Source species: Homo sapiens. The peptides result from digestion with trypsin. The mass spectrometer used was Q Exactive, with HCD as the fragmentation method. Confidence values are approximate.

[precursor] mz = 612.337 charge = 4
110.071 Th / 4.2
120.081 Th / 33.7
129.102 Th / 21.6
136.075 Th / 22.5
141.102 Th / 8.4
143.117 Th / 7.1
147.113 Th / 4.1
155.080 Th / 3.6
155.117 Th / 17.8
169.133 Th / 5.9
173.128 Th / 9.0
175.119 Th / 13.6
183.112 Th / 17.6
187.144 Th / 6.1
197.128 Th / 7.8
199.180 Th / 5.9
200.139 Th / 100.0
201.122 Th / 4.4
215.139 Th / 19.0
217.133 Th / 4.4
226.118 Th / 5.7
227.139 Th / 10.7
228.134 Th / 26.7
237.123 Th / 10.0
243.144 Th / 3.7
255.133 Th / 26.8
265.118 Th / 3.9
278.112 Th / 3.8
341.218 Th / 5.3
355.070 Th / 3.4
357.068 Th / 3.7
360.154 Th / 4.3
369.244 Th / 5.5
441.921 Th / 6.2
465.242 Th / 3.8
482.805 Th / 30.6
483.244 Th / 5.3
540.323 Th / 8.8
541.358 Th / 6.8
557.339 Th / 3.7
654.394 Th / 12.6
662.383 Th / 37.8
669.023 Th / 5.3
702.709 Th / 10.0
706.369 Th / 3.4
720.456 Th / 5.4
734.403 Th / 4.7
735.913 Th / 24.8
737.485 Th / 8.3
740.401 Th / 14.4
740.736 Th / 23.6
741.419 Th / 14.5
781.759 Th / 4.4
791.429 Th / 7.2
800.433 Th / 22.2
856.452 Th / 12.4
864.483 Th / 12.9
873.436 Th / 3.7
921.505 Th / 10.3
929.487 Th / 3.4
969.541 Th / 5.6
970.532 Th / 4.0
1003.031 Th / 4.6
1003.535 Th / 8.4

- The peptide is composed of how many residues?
  It has 20 residues.

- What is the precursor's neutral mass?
  2445.319 Da, where the mass equals 4 times (m/z − 1.00728).

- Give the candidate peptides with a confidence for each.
  NILTYNKEFPFDVQPVPLRR - 99%

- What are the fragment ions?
  175.119 is y1; 541.358 is y4; 737.485 is y6; 369.244 is y6^2; 482.805 is y8^2; 540.323 is y9^2; 662.383 is y11^2; 441.921 is y11^3; 735.913 is y12^2; 800.433 is y13^2; 864.483 is y14^2; 921.505 is y15^2; 1003.031 is y16^2; 669.023 is y16^3; 702.709 is y17^3; 740.401 is y18^3; 228.134 is b2; 341.218 is b3; 720.456 is y6-17; 791.429 is y13-18^2; 200.139 is a2; 169.133 is int PV-28; 187.144 is int LT-28; 197.128 is int PV; 215.139 is int LT; 226.118 is int QP; 237.123 is int TY-28; 243.144 is int NK; 265.118 is int TY; 278.112 is int YN; 360.154 is int PFD; 120.081 is imm(F); 136.075 is imm(Y); 740.736 is y18^3 isotope; 1003.535 is y16^2 isotope